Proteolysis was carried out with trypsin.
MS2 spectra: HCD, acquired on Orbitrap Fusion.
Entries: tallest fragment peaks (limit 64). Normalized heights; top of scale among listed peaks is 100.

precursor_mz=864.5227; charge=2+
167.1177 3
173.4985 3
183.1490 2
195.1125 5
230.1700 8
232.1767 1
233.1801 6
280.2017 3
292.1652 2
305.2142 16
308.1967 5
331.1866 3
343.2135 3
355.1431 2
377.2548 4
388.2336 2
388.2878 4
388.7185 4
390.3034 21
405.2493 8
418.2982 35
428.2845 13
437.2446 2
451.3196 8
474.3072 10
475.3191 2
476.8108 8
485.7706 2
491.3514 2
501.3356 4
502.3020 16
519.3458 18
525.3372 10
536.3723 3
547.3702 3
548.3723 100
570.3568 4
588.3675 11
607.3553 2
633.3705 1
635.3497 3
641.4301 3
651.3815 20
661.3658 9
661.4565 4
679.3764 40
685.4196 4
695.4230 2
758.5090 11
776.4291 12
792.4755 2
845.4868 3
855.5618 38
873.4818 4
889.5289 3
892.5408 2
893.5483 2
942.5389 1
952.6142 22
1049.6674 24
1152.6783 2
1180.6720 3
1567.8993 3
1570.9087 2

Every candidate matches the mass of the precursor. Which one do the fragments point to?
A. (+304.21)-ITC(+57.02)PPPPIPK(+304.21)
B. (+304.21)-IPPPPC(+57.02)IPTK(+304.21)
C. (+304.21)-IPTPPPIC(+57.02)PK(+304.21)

Answer: A

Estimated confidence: 99%
Interpreted peaks: y2 548.3723, b3 679.3764, y5 855.5618, b1 418.2982, y7 1049.6674, y6 952.6142, a1 390.3034, a3 651.3815, b2 519.3458, whole tag 305.2142, int(PPPPI) 502.3020, y5^2 428.2845, b4 776.4291, y4 758.5090, y7^2 525.3372, b3-H2O 661.3658, y6^2 476.8108, int(PPPI) 405.2493, y1 451.3196, int(PPI) 308.1967, int(PP) 195.1125, y3 661.4565, b2-H2O 501.3356, b5 873.4818, a5 845.4868, b8 1180.6720, int(PP-CO) 167.1177, int(C(+57.02)PP) 355.1431, int(PPP) 292.1652, a8 1152.6783, a2 491.3514